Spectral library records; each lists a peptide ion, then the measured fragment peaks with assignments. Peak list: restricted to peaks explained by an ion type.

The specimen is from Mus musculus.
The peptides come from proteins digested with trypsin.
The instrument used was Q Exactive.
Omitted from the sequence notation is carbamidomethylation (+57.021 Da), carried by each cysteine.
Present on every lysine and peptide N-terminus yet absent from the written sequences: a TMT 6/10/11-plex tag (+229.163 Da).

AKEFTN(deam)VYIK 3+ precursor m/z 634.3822
102.055(4) <imm E>
120.081(9) <imm F>
136.076(12) <imm Y>
230.170(61) <cleaved tag>
273.213(4) <a1>
301.207(4) <b1>
376.276(44) <y1>
394.258(12) <b3 2+>
467.789(8) <b4 2+>
489.360(21) <y2>
509.305(1) <b5-H2O 2+>
518.315(8) <b5 2+>
566.824(2) <b6-H2O 2+>
575.830(100) <b6 2+>
625.363(24) <b7 2+>
628.378(6) <p-H2O 3+>
652.421(24) <y3>
706.893(15) <b8 2+>
751.493(21) <y4>
763.439(5) <b9 2+>
792.464(1) <y9-NH3 2+>
800.973(4) <y9 2+>
866.520(8) <y5>
967.567(4) <y6>
1114.642(4) <y7>
1150.647(11) <b6>
Posterior probability: 99%

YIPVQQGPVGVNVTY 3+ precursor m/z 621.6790
101.071(19) <imm Q>
136.076(28) <imm Y>
155.081(10) <int GP>
157.097(2) <int VG>
169.133(21) <int PV-CO>
182.081(35) <y1>
186.087(4) <int QG>
186.124(4) <int VN-CO>
197.128(3) <int PV>
201.123(4) <int VT>
214.119(3) <int VN>
230.170(22) <cleaved tag>
254.149(13) <int GPV>
257.125(3) <int QQ>
271.141(5) <int GVN>
283.128(25) <y2>
311.172(3) <int GPVG>
315.167(3) <int NVT>
325.186(4) <int PVQ>
353.218(2) <int PVGV>
365.238(3) <a1>
370.208(9) <int VGVN>
382.203(2) <y3>
393.235(21) <b1>
478.324(10) <a2>
506.319(100) <b2>
566.331(3) <int PVGVNV>
603.372(3) <b3>
674.442(5) <a4>
702.442(47) <b4>
830.499(28) <b5>
958.564(14) <b6>
998.559(7) <b7-NH3>
1015.578(23) <b7>
Posterior probability: 99%

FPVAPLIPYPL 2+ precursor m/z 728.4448
229.155(100) <y2>
230.170(8) <cleaved tag>
377.239(16) <b1>
644.398(32) <b4>
826.539(6) <a6>
854.538(18) <b6>
967.611(20) <b7>
Posterior probability: 99%

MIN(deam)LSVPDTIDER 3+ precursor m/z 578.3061
102.056(4) <imm E>
112.087(4) <imm R-NH3>
158.093(5) <y1-NH3>
175.119(40) <y1>
183.113(3) <int LS-H2O>
185.092(15) <int PD-CO>
201.123(9) <int LS>
213.087(29) <int PD>
230.170(38) <cleaved tag>
287.135(3) <y2-NH3>
296.125(5) <int PDT-H2O>
304.162(100) <y2>
314.135(13) <int PDT>
333.218(3) <a1>
361.211(30) <b1>
414.198(5) <y7-H2O 2+>
419.190(11) <y3>
423.203(28) <y7 2+>
446.300(4) <a2>
474.295(41) <b2>
532.272(5) <y4>
542.249(5) <int PDTID>
589.322(94) <b3>
633.320(54) <y5>
702.408(34) <b4>
731.327(3) <y6-NH3>
748.346(41) <y6>
761.442(26) <a5>
771.429(83) <b5-H2O>
789.438(67) <b5>
845.400(99) <y7>
860.516(5) <a6>
888.501(17) <b6>
Posterior probability: 99%

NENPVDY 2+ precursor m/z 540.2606
102.056(2) <imm E>
136.076(11) <imm Y>
182.081(19) <y1>
230.169(12) <cleaved tag>
297.108(7) <y2>
311.172(7) <int NPV>
312.155(4) <int PVD>
344.213(9) <b1>
445.263(2) <a2>
473.255(15) <b2>
559.306(8) <a3>
570.272(3) <b3-NH3>
587.299(100) <b3>
684.351(4) <b4>
755.425(3) <a5>
783.421(8) <b5>
898.446(7) <b6>
Posterior probability: 90%